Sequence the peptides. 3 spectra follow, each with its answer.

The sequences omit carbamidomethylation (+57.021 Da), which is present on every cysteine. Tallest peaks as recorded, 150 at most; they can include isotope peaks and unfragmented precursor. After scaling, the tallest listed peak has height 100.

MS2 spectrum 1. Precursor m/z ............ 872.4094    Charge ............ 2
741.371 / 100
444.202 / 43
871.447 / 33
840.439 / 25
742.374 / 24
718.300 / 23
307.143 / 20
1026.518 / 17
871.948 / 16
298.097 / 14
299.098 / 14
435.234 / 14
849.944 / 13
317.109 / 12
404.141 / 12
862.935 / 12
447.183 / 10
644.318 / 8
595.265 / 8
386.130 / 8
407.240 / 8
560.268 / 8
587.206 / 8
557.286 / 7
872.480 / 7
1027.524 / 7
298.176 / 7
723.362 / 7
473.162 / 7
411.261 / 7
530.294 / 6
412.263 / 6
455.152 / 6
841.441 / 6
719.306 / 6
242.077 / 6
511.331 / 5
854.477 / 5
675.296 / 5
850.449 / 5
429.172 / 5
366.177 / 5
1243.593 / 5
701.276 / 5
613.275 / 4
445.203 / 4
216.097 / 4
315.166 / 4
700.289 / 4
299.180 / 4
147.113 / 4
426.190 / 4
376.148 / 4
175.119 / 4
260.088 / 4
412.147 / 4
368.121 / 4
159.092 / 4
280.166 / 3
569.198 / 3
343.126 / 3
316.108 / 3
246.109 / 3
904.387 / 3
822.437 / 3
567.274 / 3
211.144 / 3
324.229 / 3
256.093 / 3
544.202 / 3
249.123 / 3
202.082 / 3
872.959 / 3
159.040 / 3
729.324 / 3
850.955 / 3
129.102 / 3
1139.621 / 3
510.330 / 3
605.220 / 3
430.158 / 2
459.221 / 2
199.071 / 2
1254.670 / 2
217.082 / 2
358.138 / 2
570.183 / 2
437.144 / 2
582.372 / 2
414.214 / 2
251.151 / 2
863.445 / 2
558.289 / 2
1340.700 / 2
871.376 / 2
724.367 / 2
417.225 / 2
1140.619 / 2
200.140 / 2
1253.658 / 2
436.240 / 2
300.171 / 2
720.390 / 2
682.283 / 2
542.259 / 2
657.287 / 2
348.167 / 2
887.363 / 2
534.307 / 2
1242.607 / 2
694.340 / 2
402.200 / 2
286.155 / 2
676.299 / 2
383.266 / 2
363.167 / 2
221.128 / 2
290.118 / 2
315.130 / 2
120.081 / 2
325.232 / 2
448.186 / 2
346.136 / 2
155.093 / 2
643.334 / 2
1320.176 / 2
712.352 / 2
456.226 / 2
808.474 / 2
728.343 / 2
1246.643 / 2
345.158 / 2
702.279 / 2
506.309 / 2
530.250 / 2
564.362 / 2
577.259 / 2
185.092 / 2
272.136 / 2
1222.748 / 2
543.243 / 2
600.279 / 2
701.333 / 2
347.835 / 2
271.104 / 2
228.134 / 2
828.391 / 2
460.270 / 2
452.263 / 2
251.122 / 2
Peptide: [Carbamyl]-DTGSSNLWVPSIHCK (0.99)
Fragment annotation:
ion	m/z
y1+	147.113
y2+	307.143
y3+	444.202
y4+	557.286
y5+	644.318
y6+	741.371
y7+	840.439
y8+	1026.518
y10+	1253.658
b1+	159.040
b2+	260.088
b3+	317.109
b4+	404.141
b6+	605.220
b7+	718.300
b8+	904.387
y1-H2O+	129.102
y2-NH3+	290.118
y3-H2O+	426.190
y6-H2O+	723.362
y7-H2O+	822.437
b2-H2O+	242.077
b4-H2O+	386.130
b5-H2O+	473.162
b6-H2O+	587.206
b7-H2O+	700.289
b7-NH3+	701.276
a4+	376.148
int PS	185.092
int NL-CO	200.140
int SN	202.082
int NL	228.134
int TGS	246.109
int IH	251.151
int PSI-H2O	280.166
int WV	286.155
int HC	298.097
int PSI	298.176
int LW	300.171
int SNL	315.166
int GSSN	346.136
int SSNL	402.200
int NLW	414.214
int PSIH	435.234
int PSIHC	595.265
immonium W	159.092
int PSIH isotope	436.240
y3+ isotope	445.203
y4+ isotope	558.289
b7-NH3+ isotope	702.279
b7+ isotope	719.306
y6-H2O+ isotope	724.367
y6+ isotope	742.374
y7+ isotope	841.441
y8+ isotope	1027.524
y10+ isotope	1254.670

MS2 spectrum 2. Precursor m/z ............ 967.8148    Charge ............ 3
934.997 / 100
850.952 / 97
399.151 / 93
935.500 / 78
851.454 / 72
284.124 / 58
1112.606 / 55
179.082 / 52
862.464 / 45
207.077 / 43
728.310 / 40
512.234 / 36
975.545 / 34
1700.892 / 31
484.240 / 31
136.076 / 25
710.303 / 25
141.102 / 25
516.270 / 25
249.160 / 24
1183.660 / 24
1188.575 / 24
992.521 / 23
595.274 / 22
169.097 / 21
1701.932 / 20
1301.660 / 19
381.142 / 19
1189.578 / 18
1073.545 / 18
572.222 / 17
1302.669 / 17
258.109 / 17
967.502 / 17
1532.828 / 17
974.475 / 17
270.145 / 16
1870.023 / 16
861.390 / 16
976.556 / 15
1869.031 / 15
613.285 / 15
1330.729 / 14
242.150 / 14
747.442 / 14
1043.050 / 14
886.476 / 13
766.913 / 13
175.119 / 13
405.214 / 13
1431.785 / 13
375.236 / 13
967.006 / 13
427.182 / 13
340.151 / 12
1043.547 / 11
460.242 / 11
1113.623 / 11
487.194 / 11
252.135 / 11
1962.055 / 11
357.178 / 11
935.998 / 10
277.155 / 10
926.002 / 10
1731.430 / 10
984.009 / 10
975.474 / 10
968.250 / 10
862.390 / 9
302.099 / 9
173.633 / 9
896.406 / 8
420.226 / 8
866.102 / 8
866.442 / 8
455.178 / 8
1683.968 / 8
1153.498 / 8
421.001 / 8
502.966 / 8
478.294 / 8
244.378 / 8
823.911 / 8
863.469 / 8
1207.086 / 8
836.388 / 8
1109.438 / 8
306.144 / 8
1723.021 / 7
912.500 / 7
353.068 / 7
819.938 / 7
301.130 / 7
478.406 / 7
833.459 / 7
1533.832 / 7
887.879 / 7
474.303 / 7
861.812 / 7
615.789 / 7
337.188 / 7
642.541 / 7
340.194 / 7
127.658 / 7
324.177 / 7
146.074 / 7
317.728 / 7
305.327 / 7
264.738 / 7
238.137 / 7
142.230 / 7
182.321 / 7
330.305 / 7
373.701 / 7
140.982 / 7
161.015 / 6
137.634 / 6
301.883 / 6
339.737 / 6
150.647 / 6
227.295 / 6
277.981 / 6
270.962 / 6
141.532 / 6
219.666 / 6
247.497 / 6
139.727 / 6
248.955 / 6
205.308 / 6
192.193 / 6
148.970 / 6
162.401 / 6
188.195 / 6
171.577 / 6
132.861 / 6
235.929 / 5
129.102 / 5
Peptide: [Carbamyl]-YVPADDLTDPAPATTFAHLDATTVLSR (0.99)
Fragment annotation:
ion	m/z
y1+	175.119
y3+	375.236
y4+	474.303
y7+	747.442
y8+	862.464
y9+	975.545
y10+	1112.606
y11+	1183.660
y12+	1330.729
y13+	1431.785
y14+	1532.828
y14++	766.913
y16+	1700.892
y16++	850.952
y17++	886.476
y18++	934.997
y19++	992.521
y20++	1043.050
y25+++	866.102
b1+	207.077
b2+	306.144
y18-H2O++	926.002
y19-NH3++	984.009
a1+	179.082
int PAT-H2O	252.135
int PAT	270.145
int PAD	284.124
int ADD	302.099
int PAPA	337.188
int PADD	399.151
int PADDL	512.234
int PADDLT	613.285
immonium Y	136.076
y16++ isotope	851.454
y8+ isotope	863.469
y25+++ isotope	866.442
y18++ isotope	935.500
y18++ 2nd isotope	935.998
y9+ isotope	976.556
y20++ isotope	1043.547
y14+ isotope	1533.832

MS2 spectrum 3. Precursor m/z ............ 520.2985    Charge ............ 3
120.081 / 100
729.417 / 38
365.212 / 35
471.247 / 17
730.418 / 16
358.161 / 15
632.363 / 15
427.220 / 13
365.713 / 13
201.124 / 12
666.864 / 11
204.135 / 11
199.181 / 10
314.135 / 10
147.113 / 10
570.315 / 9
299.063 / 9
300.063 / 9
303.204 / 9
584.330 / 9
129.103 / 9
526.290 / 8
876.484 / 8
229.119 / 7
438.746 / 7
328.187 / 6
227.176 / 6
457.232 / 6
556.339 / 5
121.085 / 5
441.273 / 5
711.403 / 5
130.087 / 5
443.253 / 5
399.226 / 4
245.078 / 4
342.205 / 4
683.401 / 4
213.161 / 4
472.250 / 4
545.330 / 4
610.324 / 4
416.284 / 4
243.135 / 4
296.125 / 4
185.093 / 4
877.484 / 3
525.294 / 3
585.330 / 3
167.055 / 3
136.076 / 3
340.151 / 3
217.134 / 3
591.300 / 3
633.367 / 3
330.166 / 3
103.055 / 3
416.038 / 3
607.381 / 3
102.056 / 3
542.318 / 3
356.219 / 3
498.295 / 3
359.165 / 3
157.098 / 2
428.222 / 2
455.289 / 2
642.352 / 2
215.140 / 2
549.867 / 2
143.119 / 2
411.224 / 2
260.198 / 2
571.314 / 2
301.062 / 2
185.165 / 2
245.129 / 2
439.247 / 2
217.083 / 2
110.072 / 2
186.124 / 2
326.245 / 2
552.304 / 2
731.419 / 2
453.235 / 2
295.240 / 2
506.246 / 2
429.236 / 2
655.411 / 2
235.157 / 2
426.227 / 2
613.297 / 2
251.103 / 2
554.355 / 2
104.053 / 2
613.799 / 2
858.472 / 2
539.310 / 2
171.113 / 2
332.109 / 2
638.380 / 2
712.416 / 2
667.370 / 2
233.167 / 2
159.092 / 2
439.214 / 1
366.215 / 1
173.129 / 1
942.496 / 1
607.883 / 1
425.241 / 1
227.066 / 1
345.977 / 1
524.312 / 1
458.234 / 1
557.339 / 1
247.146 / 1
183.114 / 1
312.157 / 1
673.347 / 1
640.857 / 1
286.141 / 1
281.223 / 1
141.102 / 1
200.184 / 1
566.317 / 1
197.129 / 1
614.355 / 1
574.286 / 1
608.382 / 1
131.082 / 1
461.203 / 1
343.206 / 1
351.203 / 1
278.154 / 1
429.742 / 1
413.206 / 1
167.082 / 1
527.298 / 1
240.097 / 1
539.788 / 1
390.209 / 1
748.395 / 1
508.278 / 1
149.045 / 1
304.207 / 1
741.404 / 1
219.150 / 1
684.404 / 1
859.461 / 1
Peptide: ILEDLVFPSEIVGK (0.99)
Fragment annotation:
ion	m/z
y1+	147.113
y2+	204.135
y3+	303.204
y4+	416.284
y5+	545.330
y6+	632.363
y7+	729.417
y7++	365.212
y8+	876.484
y8++	438.746
y12++	666.864
b2+	227.176
b3+	356.219
b4+	471.247
b5+	584.330
b6+	683.401
y1-H2O+	129.103
y1-NH3+	130.087
y2-H2O+	186.124
y6-H2O+	614.355
y7-H2O+	711.403
y8-H2O+	858.472
y8-NH3+	859.461
b4-H2O+	453.235
b5-H2O+	566.317
a2+	199.181
a4+	443.253
a5+	556.339
int VG	157.098
int PS-H2O	167.082
int PS	185.093
int LV-CO	185.165
int DL-CO	201.124
int LV	213.161
int LE-CO	215.140
int SE	217.083
int FP-CO	217.134
int VF-CO	219.150
int ED-H2O	227.066
int DL	229.119
int LE	243.135
int ED	245.078
int FP	245.129
int VF	247.146
int PSE-H2O	296.125
int SEI-H2O	312.157
int PSE	314.135
int DLV	328.187
int SEI	330.166
int LED-H2O	340.151
int EIV	342.205
int LED	358.161
int EIVG	399.226
int PSEI	427.220
int SEIV	429.236
int EDLV	457.232
int FPSE	461.203
int PSEIV	526.290
immonium E	102.056
immonium F	120.081
immonium F isotope	121.085
a2+ isotope	200.184
y3+ isotope	304.207
int EIV isotope	343.206
int LED isotope	359.165
y7++ isotope	365.713
y7++ 2nd isotope	366.215
int PSEI isotope	428.222
y8++ isotope	439.247
int EDLV isotope	458.234
b4+ isotope	472.250
a5+ isotope	557.339
b5+ isotope	585.330
y6+ isotope	633.367
y12++ isotope	667.370
b6+ isotope	684.404
y7+ isotope	730.418
y7+ 2nd isotope	731.419
y8+ isotope	877.484

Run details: Species of origin: Homo sapiens. Method used for fragmentation: HCD.